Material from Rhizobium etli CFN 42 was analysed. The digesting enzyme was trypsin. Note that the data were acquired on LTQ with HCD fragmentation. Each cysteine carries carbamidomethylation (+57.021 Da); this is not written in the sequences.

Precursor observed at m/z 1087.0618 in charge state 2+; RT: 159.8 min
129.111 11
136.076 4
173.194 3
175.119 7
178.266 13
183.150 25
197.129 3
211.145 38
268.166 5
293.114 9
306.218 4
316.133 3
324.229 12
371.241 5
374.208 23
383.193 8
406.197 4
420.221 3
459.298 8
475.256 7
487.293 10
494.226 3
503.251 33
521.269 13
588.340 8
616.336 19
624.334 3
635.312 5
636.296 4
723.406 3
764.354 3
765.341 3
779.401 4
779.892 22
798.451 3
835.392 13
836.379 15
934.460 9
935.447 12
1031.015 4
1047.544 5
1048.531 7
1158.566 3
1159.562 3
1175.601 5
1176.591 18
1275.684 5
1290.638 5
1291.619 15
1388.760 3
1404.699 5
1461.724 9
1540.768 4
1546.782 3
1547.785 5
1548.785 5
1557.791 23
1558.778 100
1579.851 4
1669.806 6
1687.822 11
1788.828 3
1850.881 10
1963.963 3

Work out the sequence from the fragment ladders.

Precursor (2+) at m/z 1087.0618: neutral mass 2172.109 Da.

y-ion series, C-terminus onward, starting at 19.018 (water plus a proton):
y1 175.119: +156.101 = R
y? 420.221: +245.102 = a gap consistent with M + N
y? 521.269: +101.048 = T
y? 635.312: +114.043 = N
y? 764.354: +129.042 = E
y? 835.392: +71.038 = A
y? 934.460: +99.068 = V
y? 1047.544: +113.084 = L/I
y? 1175.601: +128.057 = Q
y? 1290.638: +115.037 = D
y? 1557.791: +267.153 = a gap, not read here
Last y ion to MH+: 615.33 = a gap, not read here

With a proton (1.007) as the starting point, the b ladder from the N-terminus reads:
b2 211.145: +210.138 = a gap consistent with L/I + P
b3 324.229: +113.084 = L/I
b4 487.293: +163.064 = Y
b5 616.336: +129.043 = E

These singly charged ions give only part of the sequence: <gap 210.138>LYE<gap 267.153>DQLVAENT<gap 245.102>R. I and L are not distinguished.

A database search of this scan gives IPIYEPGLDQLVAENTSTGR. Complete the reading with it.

- IP: calculated 210.137, observed 210.138
- PGL: calculated 267.158, observed 267.153
- STG: calculated 245.101, observed 245.102
Whole peptide: calculated 2172.106 Da, measured 2172.109.

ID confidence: firm, 99%
Ion assignments: 211.145: b2+, 503.251: PIYE internal, 183.150: a2+, 1557.791: y15+, 374.208: PIY internal, 616.336: b5+, 835.392: y8+, 521.269: y5+, 324.229: b3+, 487.293: b4+, 934.460: y9+, 459.298: a4+, 588.340: a5+, 383.193: PGLD internal, 175.119: y1+, 1669.806: y16-NH3+, 1047.544: y10+, 1175.601: y11+, 635.312: y6+, 1290.638: y12+, 268.166: PGL internal, 306.218: b3-H2O+, 136.076: imm Y, 779.401: y15++, 1540.768: y15-NH3+, 406.197: IYE internal, 420.221: y4+, 624.334: PGLDQL internal, 764.354: y7+